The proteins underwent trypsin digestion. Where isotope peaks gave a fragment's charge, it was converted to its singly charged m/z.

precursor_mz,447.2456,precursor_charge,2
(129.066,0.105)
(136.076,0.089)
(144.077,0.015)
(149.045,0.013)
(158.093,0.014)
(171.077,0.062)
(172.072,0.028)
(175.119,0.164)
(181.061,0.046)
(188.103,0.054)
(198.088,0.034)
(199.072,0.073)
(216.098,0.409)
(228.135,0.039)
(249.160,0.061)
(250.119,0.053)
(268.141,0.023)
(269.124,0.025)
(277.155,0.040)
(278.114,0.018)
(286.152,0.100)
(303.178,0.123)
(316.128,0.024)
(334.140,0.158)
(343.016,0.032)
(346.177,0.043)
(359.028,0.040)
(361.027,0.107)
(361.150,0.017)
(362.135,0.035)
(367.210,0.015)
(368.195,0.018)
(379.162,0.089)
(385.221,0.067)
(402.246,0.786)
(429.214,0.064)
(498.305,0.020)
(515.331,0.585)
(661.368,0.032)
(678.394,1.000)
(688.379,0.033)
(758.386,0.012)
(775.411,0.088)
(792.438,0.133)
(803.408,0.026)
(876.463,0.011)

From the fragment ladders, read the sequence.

The neutral mass calculated from the precursor m/z 447.2456 and charge 2+ is 892.477 Da.

y ladder, read from the C-terminal end, beginning with water plus a proton (19.018):
y1 175.119: +156.101 = R
y2 303.178: +128.059 = Q
y3 402.246: +99.068 = V
y4 515.331: +113.085 = L/I
y5 678.394: +163.063 = Y
y6 792.438: +114.044 = N
Step from the final y ion to the whole peptide (MH+): 101.05 = T

Take a proton (1.007) as the start and read the b series from the N-terminus:
b2 216.098: +215.091 = perhaps N + T, or Q + S (order unknown)
b3 379.162: +163.064 = Y

The matched peptide reads TNYIVQR and has a calculated mass of 892.477 Da. Caveat: nothing in these steps tells L from I.

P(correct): 0.99
Fragment matches: {"175.12": "y1", "303.18": "y2", "402.25": "y3", "515.33": "y4", "678.39": "y5", "792.44": "y6", "216.10": "b2", "379.16": "b3", "158.09": "y1-NH3", "286.15": "y2-NH3", "385.22": "y3-NH3", "498.31": "y4-NH3", "661.37": "y5-NH3", "775.41": "y6-NH3", "198.09": "b2-H2O", "199.07": "b2-NH3", "361.15": "b3-H2O", "362.14": "b3-NH3", "188.10": "a2", "228.14": "internal-VQ", "249.16": "internal-YI-CO", "250.12": "internal-NY-CO", "277.16": "internal-YI", "278.11": "internal-NY", "136.08": "imm(Y)"}